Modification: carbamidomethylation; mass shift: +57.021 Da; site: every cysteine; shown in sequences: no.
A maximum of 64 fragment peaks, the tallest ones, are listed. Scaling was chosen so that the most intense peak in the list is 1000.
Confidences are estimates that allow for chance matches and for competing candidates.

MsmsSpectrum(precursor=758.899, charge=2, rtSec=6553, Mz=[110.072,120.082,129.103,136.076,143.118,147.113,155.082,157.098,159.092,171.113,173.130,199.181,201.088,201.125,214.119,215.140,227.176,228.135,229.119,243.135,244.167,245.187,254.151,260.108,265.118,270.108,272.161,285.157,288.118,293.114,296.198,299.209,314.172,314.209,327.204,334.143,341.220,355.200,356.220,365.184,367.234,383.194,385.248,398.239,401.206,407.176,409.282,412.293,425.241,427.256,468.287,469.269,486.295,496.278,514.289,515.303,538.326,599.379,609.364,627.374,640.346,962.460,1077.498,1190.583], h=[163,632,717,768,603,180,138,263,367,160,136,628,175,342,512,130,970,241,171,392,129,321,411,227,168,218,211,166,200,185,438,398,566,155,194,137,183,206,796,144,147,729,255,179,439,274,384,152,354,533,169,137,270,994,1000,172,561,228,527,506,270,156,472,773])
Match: GVGILDETDLEDIK
Match confidence: good, 90%
Close rivals: none
Intensity explained: 15% | Bond coverage: 5 of 13 | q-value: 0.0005 | From protein: Caspase-3 (NEMVEDRAFT_v1g234845, A7S364) | Protein positions: 31-44 | Species: Nematostella vectensis | Peptide ends: one end was not made by the enzyme | Stretches of unproven order: G1-V2, D6-I13
Interpreted peaks: 129.103 is a2 | 147.113 is y1 | 157.098 is b2 | 214.119 is b3 | 299.209 is a4 | 327.204 is b4 | 1077.498 is y9 | 1190.583 is y10

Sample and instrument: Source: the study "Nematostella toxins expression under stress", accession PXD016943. Sample from Nematostella vectensis. The sample was digested using trypsin. Acquired on Q Exactive with HCD.